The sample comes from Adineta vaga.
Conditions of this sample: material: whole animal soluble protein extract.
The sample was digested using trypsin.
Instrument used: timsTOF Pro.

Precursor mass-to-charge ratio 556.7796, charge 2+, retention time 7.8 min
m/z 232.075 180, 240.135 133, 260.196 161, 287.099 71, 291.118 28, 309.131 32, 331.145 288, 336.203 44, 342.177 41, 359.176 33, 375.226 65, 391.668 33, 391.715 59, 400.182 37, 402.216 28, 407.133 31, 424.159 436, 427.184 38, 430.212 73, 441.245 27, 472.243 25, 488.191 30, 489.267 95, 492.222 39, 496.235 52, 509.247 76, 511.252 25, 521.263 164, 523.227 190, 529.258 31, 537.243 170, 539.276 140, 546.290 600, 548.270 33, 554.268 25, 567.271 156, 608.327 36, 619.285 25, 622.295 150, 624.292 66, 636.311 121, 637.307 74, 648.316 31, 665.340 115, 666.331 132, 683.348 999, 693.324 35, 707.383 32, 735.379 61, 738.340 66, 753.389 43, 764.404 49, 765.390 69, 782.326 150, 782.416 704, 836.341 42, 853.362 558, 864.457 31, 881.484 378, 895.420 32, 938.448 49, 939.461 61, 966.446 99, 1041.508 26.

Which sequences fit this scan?
1) AC[Carbamidomethyl]VVHGNDLK (confidence 0.99)

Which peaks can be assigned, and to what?
y2 260.20
y3 375.23
y4 489.27
y5 546.29
y6 683.35
y6^2 342.18
y7 782.42
y7^2 391.72
y8 881.48
y8^2 441.25
y9 1041.51
y9^2 521.26
b2 232.08
b3 331.15
b4 430.21
b5 567.27
b6 624.29
b7 738.34
b8 853.36
b8^2 427.18
b9 966.45
y4-NH3 472.24
y5-NH3 529.26
y6-H2O 665.34
y7-H2O 764.40
y7-NH3 765.39
y8-NH3 864.46
b8-NH3 836.34
a4 402.22
a5 539.28
a9 938.45
p-NH3^2 548.27
int GND 287.10
int HGN 309.13
int VVH 336.20
int C[Carbamidomethyl]VV 359.18
int GNDL 400.18
int HGND 424.16
int C[Carbamidomethyl]VVH 496.24

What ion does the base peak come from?
The peak at m/z 683.348 is y6: the last 6 residues (HGNDLK), charge 1+.

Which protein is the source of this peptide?
Sodium/potassium-transporting ATPase subunit alpha (EDS130_LOCUS7009, A0A813VFH9, Adineta ricciae), residues 648 to 657; number of other genes with the same peptide: 11.